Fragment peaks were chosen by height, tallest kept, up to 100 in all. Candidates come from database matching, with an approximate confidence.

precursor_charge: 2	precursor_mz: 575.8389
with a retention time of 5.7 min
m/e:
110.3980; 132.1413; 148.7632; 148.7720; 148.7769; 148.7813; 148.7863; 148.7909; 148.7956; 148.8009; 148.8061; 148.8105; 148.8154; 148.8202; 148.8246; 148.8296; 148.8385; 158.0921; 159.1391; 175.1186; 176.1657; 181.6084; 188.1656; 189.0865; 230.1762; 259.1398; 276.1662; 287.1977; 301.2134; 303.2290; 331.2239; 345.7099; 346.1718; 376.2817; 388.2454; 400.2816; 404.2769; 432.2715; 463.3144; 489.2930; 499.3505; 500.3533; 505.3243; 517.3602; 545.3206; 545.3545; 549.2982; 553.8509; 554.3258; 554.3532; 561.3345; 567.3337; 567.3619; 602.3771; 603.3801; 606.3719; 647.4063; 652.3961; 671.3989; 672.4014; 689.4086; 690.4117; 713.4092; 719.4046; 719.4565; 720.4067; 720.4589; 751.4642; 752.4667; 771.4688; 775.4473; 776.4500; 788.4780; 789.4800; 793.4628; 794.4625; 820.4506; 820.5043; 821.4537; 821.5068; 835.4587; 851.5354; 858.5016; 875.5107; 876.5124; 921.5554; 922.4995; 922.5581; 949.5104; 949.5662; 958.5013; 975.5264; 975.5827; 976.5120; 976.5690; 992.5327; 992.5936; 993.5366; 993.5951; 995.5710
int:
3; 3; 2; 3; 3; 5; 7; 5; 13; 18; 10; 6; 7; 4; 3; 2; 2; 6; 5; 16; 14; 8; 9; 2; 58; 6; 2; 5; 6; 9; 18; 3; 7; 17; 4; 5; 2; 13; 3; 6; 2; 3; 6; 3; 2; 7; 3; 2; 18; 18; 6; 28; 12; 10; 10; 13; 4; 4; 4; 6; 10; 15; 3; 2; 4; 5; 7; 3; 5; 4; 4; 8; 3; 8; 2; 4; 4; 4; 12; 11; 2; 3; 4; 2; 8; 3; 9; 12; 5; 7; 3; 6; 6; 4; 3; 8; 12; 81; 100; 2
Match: [+229.1629]-TTGISVSTR
Reliability: 0.90
PTMs: a TMT 6/10/11-plex tag on the N-terminus; Share of listed intensity explained: 18%; Bonds covered: 8 of 8; Source protein: Metalloprotease PmbA (pmbA, P0AFK1); Location: 43-51; Protein's organism: Escherichia coli; Order not fixed by the main ion series: none
Ion assignments: 175.12 -> y1+ | 276.17 -> y2+ | 549.30 -> y5+ | 719.40 -> y7+ | 820.45 -> y8+ | 331.22 -> b1+ | 432.27 -> b2+ | 489.29 -> b3+ | 602.38 -> b4+ | 689.41 -> b5+ | 788.48 -> b6+ | 875.51 -> b7+ | 976.57 -> b8+ | 158.09 -> y1-NH3+ | 259.14 -> y2-NH3+ | 346.17 -> y3-NH3+ | 671.40 -> b5-H2O+ | 303.23 -> a1+ | 404.28 -> a2+ | 567.33 -> precursor-NH3++

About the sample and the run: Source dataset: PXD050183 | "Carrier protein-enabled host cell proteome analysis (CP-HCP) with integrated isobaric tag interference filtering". The sample was obtained from Escherichia coli. Experimental condition: strain: DH5-alpha; material: cell lysate digest; medium: LB broth. Protease for the digest: trypsin. Precursors were fragmented using HCD; instrument: Orbitrap Fusion.